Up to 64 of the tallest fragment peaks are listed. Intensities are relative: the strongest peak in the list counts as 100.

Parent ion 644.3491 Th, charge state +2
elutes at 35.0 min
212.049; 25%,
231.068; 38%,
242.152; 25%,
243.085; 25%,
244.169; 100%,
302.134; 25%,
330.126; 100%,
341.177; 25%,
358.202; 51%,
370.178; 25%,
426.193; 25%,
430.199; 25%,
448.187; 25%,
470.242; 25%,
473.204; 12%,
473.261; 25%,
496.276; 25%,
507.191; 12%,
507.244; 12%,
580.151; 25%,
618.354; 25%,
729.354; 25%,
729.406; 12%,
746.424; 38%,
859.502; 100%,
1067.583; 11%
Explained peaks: 244.17 (y2+ +PK) | 358.20 (y3+ +N) | 618.35 (y5+ +FL) | 746.42 (y6+ +Q) | 859.50 (y7+ +I) | 330.13 (b3+ +DDV) | 341.18 (y3-NH3+) | 729.41 (y6-NH3+) | 302.13 (a3+)
First choice: DDVVIQFLNPK - secure
Modifications: none
Theoretical neutral mass: 1286.6871 Da
Precursor mass error: -2.6 ppm
Bonds covered: 6 of 10
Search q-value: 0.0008
Measured neutral mass: 1286.684 Da

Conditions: Source organism: Cicer arietinum. Enzyme used for proteolysis: trypsin. What were the spectra measured on? TripleTOF 6600.